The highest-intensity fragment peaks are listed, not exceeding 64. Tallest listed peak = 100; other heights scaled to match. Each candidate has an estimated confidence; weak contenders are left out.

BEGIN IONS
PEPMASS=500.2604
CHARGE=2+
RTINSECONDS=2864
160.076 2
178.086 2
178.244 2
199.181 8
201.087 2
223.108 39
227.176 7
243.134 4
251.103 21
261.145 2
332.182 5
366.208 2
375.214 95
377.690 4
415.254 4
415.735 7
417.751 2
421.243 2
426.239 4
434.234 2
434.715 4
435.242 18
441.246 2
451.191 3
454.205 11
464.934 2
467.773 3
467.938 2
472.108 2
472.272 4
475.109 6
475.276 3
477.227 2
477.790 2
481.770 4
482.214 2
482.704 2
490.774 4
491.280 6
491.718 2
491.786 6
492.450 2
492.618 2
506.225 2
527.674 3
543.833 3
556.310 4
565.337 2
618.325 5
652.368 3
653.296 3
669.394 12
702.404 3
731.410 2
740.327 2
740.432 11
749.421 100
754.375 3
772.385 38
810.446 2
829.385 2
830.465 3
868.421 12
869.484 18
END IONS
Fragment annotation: 749.421 is y7, 375.214 is y7++, 223.108 is a2, 251.103 is b2, 868.421 is b8, 618.325 is internal PSAFSK, 434.715 is b8++, 652.368 is y6, 653.296 is b6, 740.327 is b7, 731.410 is y7-H2O, 506.225 is b5, 565.337 is y5, 366.208 is y7-H2O++
Best candidate: SYPSAFSKL
Match confidence: 0.99
PTMs: none
Elemental formula: C47H70N10O14
Matched intensity: 54%
From protein: Meiosis regulator and mRNA stability factor 1 (MARF1, Q9Y4F3)
Position in protein: 731-739
Organism: Homo sapiens
Measured neutral mass: 998.506 Da
Order not shown by the fragments: S1-Y2

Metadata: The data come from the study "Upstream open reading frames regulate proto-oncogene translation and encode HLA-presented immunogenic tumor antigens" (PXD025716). Origin (species): Homo sapiens. Experimental condition: material: CD34-enriched hematopoietic progenitor cells from mobilized blood; clinical group: benign (no hematological malignancy); extract: HLA class I peptides (W6/32 immunoaffinity); method: nano-LC-MS/MS, Orbitrap Fusion Lumos, CID, positive. There was no protease digestion in this experiment. For these spectra the fragmentation method was CID.